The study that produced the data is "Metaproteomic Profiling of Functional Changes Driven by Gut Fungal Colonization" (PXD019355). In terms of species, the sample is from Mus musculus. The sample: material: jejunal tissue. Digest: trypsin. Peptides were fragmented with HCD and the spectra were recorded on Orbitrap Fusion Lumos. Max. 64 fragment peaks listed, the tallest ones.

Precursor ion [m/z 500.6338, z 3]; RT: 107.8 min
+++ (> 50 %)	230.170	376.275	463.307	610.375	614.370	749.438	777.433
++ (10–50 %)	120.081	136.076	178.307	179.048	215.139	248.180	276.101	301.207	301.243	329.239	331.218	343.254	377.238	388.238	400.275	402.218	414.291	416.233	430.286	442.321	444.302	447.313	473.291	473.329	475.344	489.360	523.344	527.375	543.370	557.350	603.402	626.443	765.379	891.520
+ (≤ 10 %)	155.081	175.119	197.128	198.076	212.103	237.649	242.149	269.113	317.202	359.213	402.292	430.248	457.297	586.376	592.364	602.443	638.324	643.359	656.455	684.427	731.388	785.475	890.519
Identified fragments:
120.08 immonium F
136.08 immonium Y
230.17 intact tag
301.24 a1
329.24 b1
376.28 y1
442.32 b2
463.31 y2
557.35 b3
586.38 a4
592.36 y3-18
610.38 y3
614.37 b4
749.44 a5
777.43 b5
890.52 b6
Leading candidate: (+229.16)-VLDGYLFSK(+229.16) (0.99)
Mods: a TMT 6/10/11-plex tag on the N-terminus and a TMT 6/10/11-plex tag on K9; Monoisotopic mass: 1498.8801 Da; Cleavages seen: 8 of 8; Protein: Sucrase-isomaltase, intestinal (Mgam, A0A571BF69); Protein positions: 532-540; Precursor neutral mass: 1498.880 Da